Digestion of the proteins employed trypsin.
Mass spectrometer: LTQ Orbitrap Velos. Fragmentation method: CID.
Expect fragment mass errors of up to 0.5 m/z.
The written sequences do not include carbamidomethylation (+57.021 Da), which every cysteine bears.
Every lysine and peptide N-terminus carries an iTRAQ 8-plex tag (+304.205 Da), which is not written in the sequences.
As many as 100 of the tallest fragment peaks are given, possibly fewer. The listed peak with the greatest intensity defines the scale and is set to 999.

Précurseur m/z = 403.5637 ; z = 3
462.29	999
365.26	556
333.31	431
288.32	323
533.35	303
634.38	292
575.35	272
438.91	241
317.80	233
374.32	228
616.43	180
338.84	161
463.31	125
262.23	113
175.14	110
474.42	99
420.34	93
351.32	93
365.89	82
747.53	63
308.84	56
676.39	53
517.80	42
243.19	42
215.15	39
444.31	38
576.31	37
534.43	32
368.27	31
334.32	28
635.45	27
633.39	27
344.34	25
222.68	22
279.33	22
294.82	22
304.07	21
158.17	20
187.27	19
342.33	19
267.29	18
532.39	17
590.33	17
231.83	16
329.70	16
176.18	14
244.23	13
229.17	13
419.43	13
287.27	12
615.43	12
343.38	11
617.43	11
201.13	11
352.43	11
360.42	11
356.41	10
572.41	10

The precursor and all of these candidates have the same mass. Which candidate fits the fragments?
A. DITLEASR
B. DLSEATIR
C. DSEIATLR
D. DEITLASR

Choice A (DITLEASR). Match counts for b and y ions: 13 for A, 7 for B, 5 for C and 4 for D.

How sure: 0.99
Fragment matches:
| m/z | ion |
|---|---|
| 175.14 | y1 |
| 262.23 | y2 |
| 333.31 | y3 |
| 462.29 | y4 |
| 575.35 | y5 |
| 288.32 | y5^2 |
| 676.39 | y6 |
| 338.84 | y6^2 |
| 420.34 | b1 |
| 533.35 | b2 |
| 634.38 | b3 |
| 317.80 | b3^2 |
| 747.53 | b4 |
| 374.32 | b4^2 |
| 438.91 | b5^2 |
| 474.42 | b6^2 |
| 517.80 | b7^2 |
| 158.17 | y1-NH3 |
| 444.31 | y4-H2O |
| 222.68 | y4-H2O^2 |
| 279.33 | y5-H2O^2 |
| 616.43 | b3-H2O |
| 365.26 | b4-H2O^2 |
| 463.31 | y4 M+1 |
| 534.43 | b2 M+1 |
| 576.31 | y5 M+1 |
| 617.43 | b3-H2O M+1 |
| 635.45 | b3 M+1 |